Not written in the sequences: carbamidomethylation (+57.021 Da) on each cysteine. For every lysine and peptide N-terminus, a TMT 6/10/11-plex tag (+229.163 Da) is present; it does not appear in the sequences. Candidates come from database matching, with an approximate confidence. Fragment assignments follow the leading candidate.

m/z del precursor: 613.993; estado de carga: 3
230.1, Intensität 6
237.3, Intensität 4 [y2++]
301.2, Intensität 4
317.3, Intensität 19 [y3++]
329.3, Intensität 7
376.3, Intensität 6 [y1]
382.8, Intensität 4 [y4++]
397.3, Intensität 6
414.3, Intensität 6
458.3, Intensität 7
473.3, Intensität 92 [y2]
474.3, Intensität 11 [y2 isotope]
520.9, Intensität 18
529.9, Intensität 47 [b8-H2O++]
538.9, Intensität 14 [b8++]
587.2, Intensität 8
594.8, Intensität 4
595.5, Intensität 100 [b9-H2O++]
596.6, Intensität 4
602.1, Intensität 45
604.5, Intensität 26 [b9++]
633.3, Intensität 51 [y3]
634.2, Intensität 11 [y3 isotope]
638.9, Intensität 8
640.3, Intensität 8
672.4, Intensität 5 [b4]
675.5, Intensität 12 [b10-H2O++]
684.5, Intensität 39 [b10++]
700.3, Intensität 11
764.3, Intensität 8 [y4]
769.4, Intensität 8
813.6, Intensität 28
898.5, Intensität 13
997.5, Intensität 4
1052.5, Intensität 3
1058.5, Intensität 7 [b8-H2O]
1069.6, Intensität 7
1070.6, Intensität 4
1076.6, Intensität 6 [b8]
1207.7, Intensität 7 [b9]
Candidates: {"TVEITDSTMCPK": "strong"}
Share of listed intensity explained: 69%
Bond coverage: 5 of 11
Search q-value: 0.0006
Source protein: FERM and PDZ domain-containing protein 4 (FRMPD4, Q14CM0)
Species: Homo sapiens
Neutral mass: 1838.957 Da
Stretches of unproven order: T1-I4, T5-T8

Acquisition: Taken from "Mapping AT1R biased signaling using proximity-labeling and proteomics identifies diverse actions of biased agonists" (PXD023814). Taxon: Homo sapiens. The sample: material: cells (streptavidin-enriched proximity-labeled proteins); genotype: doxycycline-inducible AT1R-APEX overexpression; extract: biotin-streptavidin enrichment; method: TMT multiplexed labeling, Orbitrap. The proteins were cleaved with trypsin. These are CID spectra. Fragments were measured at unit resolution, so match them within 0.5 m/z.